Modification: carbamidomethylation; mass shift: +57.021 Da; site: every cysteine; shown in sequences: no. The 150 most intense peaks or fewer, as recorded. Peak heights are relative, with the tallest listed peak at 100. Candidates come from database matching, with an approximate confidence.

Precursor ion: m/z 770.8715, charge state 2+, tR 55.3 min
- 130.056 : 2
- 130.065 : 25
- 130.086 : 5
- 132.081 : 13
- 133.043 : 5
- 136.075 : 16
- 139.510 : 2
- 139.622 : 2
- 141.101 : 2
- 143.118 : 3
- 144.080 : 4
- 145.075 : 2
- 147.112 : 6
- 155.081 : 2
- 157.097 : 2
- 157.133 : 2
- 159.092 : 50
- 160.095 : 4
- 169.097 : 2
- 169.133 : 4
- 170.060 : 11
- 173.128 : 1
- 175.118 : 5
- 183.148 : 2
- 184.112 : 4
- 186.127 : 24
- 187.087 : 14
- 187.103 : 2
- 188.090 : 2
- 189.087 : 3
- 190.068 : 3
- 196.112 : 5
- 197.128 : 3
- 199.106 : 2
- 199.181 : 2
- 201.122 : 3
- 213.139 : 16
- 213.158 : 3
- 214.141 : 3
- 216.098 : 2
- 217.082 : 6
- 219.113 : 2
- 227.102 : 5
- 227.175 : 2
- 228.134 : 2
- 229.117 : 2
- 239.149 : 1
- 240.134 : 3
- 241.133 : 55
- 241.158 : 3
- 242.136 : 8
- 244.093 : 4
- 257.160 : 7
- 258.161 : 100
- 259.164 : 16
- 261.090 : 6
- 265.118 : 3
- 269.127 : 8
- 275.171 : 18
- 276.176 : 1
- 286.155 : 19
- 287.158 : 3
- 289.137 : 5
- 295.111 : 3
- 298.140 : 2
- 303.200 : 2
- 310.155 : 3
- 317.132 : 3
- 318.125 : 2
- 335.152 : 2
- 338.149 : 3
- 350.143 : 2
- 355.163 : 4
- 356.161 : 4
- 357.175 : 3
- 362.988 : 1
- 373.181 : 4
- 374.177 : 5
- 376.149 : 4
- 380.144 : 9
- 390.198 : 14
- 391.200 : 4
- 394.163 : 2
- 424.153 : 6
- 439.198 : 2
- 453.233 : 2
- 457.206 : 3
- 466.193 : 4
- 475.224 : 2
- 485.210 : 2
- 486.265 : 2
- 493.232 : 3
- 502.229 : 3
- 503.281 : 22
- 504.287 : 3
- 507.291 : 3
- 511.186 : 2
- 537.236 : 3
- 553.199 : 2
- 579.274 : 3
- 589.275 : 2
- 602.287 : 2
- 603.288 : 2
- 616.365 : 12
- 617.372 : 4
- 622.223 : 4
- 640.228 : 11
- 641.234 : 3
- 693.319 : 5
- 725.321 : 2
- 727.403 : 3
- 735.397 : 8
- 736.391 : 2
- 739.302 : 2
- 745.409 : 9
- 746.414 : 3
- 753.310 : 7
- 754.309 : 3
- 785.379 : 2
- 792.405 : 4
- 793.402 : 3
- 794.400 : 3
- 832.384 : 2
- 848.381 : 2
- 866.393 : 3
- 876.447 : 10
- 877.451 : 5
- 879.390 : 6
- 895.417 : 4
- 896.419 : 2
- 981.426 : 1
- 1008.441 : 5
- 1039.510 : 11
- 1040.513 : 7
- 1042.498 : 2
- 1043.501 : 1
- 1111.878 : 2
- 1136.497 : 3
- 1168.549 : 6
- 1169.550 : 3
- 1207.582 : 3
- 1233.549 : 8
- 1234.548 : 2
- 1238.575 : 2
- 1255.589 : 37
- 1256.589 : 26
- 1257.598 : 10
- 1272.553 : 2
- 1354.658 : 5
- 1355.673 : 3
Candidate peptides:
- WVSEYMEILDQK [almost certain]
Elemental formula: C70H105N15O22S | Bonds covered: 11 of 11 | Source protein: C-C motif chemokine 8 (Ccl8, Q9Z121) | Observed mass: 1539.728 Da
Marked peaks:
* 147.112 = y1
* 275.171 = y2
* 390.198 = y3
* 503.281 = y4
* 616.365 = y5
* 745.409 = y6
* 876.447 = y7
* 1039.510 = y8
* 1168.549 = y9
* 1255.589 = y10
* 1354.658 = y11
* 286.155 = b2
* 502.229 = b4
* 130.086 = y1-NH3
* 257.160 = y2-H2O
* 727.403 = y6-H2O
* 258.161 = a2
* 189.087 = internal SE-CO
* 199.181 = internal IL-CO
* 201.122 = internal LD-CO
* 216.098 = internal DQ-CO
* 217.082 = internal SE
* 227.175 = internal IL
* 229.117 = internal LD
* 244.093 = internal DQ
* 261.090 = internal ME
* 295.111 = internal YM
* 356.161 = internal MEI-H2O
* 357.175 = internal LDQ
* 374.177 = internal MEI
* 380.144 = internal SEY
* 424.153 = internal EYM
* 511.186 = internal SEYM
* 537.236 = internal YMEI
* 553.199 = internal EYME
* 136.075 = imm. Y
* 159.092 = imm. W
* 160.095 = imm. W isotope
* 259.164 = a2 isotope
* 276.176 = y2 isotope
* 287.158 = b2 isotope
* 391.200 = y3 isotope
* 504.287 = y4 isotope
* 617.372 = y5 isotope
* 746.414 = y6 isotope
* 877.451 = y7 isotope
* 1040.513 = y8 isotope
* 1169.550 = y9 isotope
* 1256.589 = y10 isotope
* 1257.598 = y10 2nd isotope
* 1355.673 = y11 isotope

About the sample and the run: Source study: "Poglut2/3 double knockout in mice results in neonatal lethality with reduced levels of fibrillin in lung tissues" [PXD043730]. Biological source: Mus musculus. Conditioned serum-free medium (acetone precipitated) or decellularized ECM (urea scraped); reduced with TCEP, alkylated with iodoacetamide, trypsin digested, C18 ZipTip desalted; nanoLC C18 90 min gradient, Q Exactive Plus, positive mode, top-10 HCD DDA. The peptides come from proteins digested with trypsin. The technique used to fragment the peptides was HCD.